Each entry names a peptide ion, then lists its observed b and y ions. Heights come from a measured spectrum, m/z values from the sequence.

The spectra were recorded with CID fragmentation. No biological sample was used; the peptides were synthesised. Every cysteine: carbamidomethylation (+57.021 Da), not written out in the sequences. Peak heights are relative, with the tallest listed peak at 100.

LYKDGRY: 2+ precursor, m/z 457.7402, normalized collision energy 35
- 182.0812 [3] (y(1))
- 277.1547 [13] (b(2))
- 319.6665 [61] (y(5)++)
- 367.2032 [9] (b(6)++)
- 395.2037 [39] (y(3))
- 401.1981 [44] (y(6)++)
- 405.2496 [4] (b(3))
- 510.2307 [71] (y(4))
- 520.2766 [17] (b(4))
- 638.3256 [100] (y(5))
- 733.3992 [1] (b(6))
- 801.3890 [9] (y(6))

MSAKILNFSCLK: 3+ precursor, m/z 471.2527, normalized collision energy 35
- 219.0798 [2] (b(2))
- 327.6676 [2] (y(5)++)
- 379.7151 [1] (b(7)++)
- 420.2275 [2] (y(3))
- 453.2493 [2] (b(8)++)
- 507.2596 [6] (y(4))
- 561.8206 [3] (y(9)++)
- 597.3392 [32] (y(10)++)
- 633.3227 [2] (b(11)++)
- 640.8552 [100] (y(11)++)
- 644.3800 [2] (b(6))
- 654.3279 [5] (y(5))
- 758.4229 [1] (b(7))
- 768.3709 [2] (y(6))

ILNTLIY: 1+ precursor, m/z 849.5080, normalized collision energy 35
- 341.2183 [3] (b(3))
- 442.2660 [21] (b(4))
- 509.2970 [3] (y(4))
- 555.3501 [80] (b(5))
- 623.3399 [9] (y(5))
- 668.4341 [100] (b(6))

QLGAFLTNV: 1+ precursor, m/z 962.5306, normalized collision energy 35
- 299.1714 [4] (b(3))
- 333.1768 [11] (y(3))
- 370.2085 [7] (b(4))
- 446.2609 [21] (y(4))
- 517.2769 [43] (b(5))
- 593.3293 [50] (y(5))
- 630.3610 [100] (b(6))
- 664.3665 [11] (y(6))
- 721.3879 [39] (y(7))
- 731.4086 [86] (b(7))
- 834.4720 [14] (y(8))
- 845.4516 [79] (b(8))

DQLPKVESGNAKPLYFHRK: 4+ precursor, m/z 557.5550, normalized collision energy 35
- 244.0928 [17] (b(2))
- 294.1743 [2] (y(4)++)
- 357.1768 [5] (b(3))
- 425.2437 [1] (y(10)+++)
- 440.2728 [4] (y(3))
- 444.2508 [2] (y(11)+++)
- 454.2296 [2] (b(4))
- 473.2615 [17] (y(12)+++)
- 480.7743 [10] (y(7)++)
- 493.2718 [1] (b(14)+++)
- 516.2757 [2] (y(13)+++)
- 534.7697 [4] (b(10)++)
- 544.8218 [4] (y(8)++)
- 549.2985 [8] (y(14)+++)
- 580.3404 [4] (y(9)++)
- 582.3246 [2] (b(5))
- 587.3412 [4] (y(4))
- 591.9968 [11] (y(15)+++)
- 624.3477 [42] (y(16)+++)
- 637.3618 [5] (y(10)++)
- 642.3354 [1] (b(17)+++)
- 662.0424 [100] (y(17)+++)
- 665.8726 [6] (y(11)++)
- 681.3930 [1] (b(6))
- 694.3691 [3] (b(18)+++)
- 709.3886 [12] (y(12)++)
- 739.4041 [2] (b(14)++)
- 750.4045 [2] (y(5))
- 773.9099 [8] (y(13)++)
- 810.4356 [3] (b(7))
- 820.9358 [2] (b(15)++)
- 823.4441 [14] (y(14)++)
- 887.4916 [2] (y(15)++)
- 960.5414 [4] (y(7))